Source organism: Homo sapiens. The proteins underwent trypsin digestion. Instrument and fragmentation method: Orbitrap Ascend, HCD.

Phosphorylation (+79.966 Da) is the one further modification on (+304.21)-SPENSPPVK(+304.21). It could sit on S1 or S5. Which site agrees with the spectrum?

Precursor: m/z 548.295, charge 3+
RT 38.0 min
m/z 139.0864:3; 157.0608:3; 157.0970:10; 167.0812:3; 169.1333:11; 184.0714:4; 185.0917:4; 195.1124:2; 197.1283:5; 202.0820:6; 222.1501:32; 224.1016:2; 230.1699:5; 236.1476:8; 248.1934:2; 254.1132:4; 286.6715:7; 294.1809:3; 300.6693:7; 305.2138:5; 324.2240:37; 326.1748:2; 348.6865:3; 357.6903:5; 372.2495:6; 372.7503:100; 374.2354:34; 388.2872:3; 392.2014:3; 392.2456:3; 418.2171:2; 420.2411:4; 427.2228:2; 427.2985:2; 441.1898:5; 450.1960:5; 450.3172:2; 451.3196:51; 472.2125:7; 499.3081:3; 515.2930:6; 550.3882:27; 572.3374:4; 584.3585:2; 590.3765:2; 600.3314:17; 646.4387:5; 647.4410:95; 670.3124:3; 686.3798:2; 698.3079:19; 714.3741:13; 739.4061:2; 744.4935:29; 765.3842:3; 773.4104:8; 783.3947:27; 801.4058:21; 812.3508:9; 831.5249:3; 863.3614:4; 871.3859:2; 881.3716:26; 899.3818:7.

The site is S1, that is, (+304.21)-S(+79.97)PENSPPVK(+304.21). When tested against b1 at 472.2125, b3 at 698.3079 and b4 at 812.3508, the placement at S1 holds and the placement at S5 does not.

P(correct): 0.99
Peak labels: y1 (451.3196) | y2 (550.3882) | y3 (647.4410) | y3(2+) (324.2240) | y4 (744.4935) | y4(2+) (372.7503) | y5 (831.5249) | b1 (472.2125) | b3 (698.3079) | b4 (812.3508) | b5 (899.3818) | b3-98 (600.3314) | b4-98 (714.3741) | b5-98 (801.4058) | b5-18 (881.3716) | a3 (670.3124) | a5 (871.3859) | internal SP-28 (157.0970) | internal SP-18 (167.0812) | internal PV-28 (169.1333) | internal NS-18 (184.0714) | internal SP (185.0917) | internal PP (195.1124) | internal PV (197.1283) | internal NS (202.0820) | internal PPV (294.1809) | cleaved tag (305.2138)